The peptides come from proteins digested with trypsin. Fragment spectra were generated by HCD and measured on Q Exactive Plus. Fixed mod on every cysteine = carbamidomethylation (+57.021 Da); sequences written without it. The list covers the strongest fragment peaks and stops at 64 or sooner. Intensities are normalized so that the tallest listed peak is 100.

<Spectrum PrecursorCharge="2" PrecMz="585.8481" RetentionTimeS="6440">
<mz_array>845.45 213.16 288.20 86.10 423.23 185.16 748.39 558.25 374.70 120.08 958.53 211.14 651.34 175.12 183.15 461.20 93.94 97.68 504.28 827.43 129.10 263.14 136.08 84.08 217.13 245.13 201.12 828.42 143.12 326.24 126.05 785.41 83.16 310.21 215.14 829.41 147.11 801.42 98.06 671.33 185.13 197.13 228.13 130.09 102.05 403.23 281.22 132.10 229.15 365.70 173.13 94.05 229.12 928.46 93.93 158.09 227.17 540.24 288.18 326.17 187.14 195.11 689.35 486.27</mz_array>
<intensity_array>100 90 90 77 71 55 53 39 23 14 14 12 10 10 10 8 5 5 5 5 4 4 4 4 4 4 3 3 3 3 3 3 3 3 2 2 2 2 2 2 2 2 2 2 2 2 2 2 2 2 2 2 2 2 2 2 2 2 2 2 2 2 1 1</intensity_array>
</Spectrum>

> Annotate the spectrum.
imm L/I (86.10); imm F (120.08); y1-17 (158.09); y1 (175.12); internal-IP-28 (183.15); a2 (185.16); internal-PP (195.11); internal-DI-28 (201.12); internal-IP (211.14); b2 (213.16); internal-PF-28 (217.13); internal-DI (229.12); internal-PF (245.13); y2 (288.20); internal-VIP (310.21); y5^2 (326.17); b3 (326.24); y6-18^2 (365.70); y6^2 (374.70); y3 (403.23); y7^2 (423.23); internal-PFTD (461.20); y4-18 (486.27); y4 (504.28); internal-PPFTD (558.25); y5 (651.34); internal-PPFTDI (671.33); y6 (748.39); y7-18 (827.43); y7-17 (828.42); y7 (845.45); y8 (958.53)

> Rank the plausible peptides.
LVIPPFTDIR - 99%

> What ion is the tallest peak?
The peak at m/z 845.45 is y7: the last 7 residues (PPFTDIR), charge 1+.

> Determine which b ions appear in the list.
b2 and b3.